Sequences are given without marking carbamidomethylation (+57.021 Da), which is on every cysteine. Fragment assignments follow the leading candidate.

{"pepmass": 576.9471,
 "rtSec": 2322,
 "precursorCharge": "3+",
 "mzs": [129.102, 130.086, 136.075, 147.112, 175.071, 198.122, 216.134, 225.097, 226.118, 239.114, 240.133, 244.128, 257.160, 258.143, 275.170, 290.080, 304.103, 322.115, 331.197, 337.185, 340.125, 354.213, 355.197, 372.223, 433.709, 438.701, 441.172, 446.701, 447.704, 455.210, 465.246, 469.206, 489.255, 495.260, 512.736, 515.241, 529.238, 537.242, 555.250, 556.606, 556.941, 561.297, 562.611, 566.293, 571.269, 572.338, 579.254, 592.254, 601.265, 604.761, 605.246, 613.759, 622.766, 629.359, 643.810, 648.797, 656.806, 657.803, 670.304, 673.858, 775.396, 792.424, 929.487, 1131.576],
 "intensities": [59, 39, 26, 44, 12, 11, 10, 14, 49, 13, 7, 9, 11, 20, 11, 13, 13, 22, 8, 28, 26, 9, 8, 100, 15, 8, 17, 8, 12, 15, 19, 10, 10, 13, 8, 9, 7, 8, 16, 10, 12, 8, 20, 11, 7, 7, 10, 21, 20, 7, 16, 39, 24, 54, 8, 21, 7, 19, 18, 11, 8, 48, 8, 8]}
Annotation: 147.11 [y1], 275.17 [y2], 372.22 [y3], 572.34 [y5], 629.36 [y6], 792.42 [y7], 929.49 [y8], 465.25 [y8²⁺], 1131.58 [y10], 566.29 [y10²⁺], 340.13 [b3], 441.17 [b4], 469.21 [b8²⁺], 579.25 [b10²⁺], 622.77 [b11²⁺], 129.10 [y1-H2O], 130.09 [y1-NH3], 257.16 [y2-H2O], 258.14 [y2-NH3], 354.21 [y3-H2O], 355.20 [y3-NH3], 775.40 [y7-NH3], 322.12 [b3-H2O], 613.76 [b11-H2O²⁺], 670.30 [b12-H2O²⁺], 175.07 [a2], 571.27 [precursor-NH3³⁺], 198.12 [int. PQ-CO], 225.10 [int. SH], 226.12 [int. PQ], 239.11 [int. HT], 136.08 [imm Y]
Top hit: DSHTR(cit)TTHYGSLPQK
Reliability: strong
PTMs: citrullination on R5
Chemical formula: C73H113N23O26
Error: -1.9 ppm
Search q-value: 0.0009
Protein: Myelin basic protein (Mbp, P04370)
Protein positions: 191-205
Taxon: Mus musculus
Order not fixed by the main ion series: D1-H3

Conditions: The biological source of the sample is Mus musculus. Sample conditions: genotype: wild type. Protease: trypsin. Setup: Q Exactive Plus, HCD.